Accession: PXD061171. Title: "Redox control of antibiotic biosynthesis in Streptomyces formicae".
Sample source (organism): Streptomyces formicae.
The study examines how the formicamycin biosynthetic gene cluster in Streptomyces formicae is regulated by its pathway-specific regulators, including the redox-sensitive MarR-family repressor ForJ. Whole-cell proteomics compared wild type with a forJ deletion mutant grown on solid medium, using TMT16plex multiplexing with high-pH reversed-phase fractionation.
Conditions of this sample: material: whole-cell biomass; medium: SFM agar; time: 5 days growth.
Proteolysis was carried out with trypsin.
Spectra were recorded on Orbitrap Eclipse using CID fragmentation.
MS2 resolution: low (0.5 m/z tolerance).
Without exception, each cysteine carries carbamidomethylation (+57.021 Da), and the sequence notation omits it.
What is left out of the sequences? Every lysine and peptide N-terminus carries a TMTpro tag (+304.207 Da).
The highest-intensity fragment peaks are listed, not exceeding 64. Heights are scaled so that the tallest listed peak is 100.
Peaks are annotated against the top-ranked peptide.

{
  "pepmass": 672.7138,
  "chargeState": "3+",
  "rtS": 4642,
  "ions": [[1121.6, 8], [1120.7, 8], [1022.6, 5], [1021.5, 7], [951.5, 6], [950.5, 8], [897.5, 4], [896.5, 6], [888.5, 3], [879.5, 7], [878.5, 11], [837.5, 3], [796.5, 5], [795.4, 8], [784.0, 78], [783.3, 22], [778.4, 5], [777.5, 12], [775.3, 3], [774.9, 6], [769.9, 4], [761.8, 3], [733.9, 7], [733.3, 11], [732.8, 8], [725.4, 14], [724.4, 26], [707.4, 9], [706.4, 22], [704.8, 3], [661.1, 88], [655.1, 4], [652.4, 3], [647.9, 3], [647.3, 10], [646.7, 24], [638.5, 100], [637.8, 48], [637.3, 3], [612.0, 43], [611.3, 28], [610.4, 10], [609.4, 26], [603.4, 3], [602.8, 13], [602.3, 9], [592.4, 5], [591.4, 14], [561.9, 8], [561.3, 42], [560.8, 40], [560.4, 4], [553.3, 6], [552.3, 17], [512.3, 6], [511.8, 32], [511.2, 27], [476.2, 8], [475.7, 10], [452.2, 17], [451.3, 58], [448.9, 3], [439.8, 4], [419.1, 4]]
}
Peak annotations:
m/z 451.3: y1
m/z 609.4: y3
m/z 724.4: y4
m/z 795.4: y5
m/z 896.5: y6
m/z 837.5: b6
m/z 950.5: b7
m/z 475.7: b7^2
m/z 1021.5: b8
m/z 511.8: b8^2
m/z 1120.7: b9
m/z 560.8: b9^2
m/z 611.3: b10^2
m/z 646.7: b11^2
m/z 733.3: b13^2
m/z 783.3: b14^2
m/z 591.4: y3-18
m/z 706.4: y4-18
m/z 777.5: y5-18
m/z 878.5: y6-18
m/z 602.3: b10-18^2
m/z 637.8: b11-18^2
m/z 552.3: y2 or a3
m/z 452.2: y1 iso1
m/z 610.4: y3 iso1
m/z 707.4: y4-18 iso1
m/z 725.4: y4 iso1
m/z 796.5: y5 iso1
m/z 897.5: y6 iso1
m/z 1022.6: b8 iso1
Plausible peptides:
  GFAADAIAVTADGTK 0.99
Calculated monoisotopic mass: 2015.1185 Da
Precursor error: +0.6 ppm
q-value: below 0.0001
Residues the ladder does not order: G1-A6